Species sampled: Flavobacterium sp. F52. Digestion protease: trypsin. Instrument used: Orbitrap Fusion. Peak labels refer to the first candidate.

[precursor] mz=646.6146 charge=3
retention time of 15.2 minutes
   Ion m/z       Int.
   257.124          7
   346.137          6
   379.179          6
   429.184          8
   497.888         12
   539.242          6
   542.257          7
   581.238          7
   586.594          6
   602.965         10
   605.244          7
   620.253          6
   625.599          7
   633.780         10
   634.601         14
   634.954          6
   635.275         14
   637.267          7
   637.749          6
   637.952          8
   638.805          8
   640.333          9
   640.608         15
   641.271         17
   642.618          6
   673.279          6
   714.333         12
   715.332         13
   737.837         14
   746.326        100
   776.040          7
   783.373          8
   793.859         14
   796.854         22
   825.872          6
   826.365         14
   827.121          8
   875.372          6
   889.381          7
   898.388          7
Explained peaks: 783.373 (y7) | 746.326 (y13^2) | 796.854 (y14^2) | 346.137 (b5) | 673.279 (b8) | 714.333 (y13-CH4SO^2) | 640.608 (precursor-H2O^3)
Leading candidate: SGGSGTPEFM[+15.9949]STHPSDATR (low, 60%)
Measured neutral mass: 1936.822 Da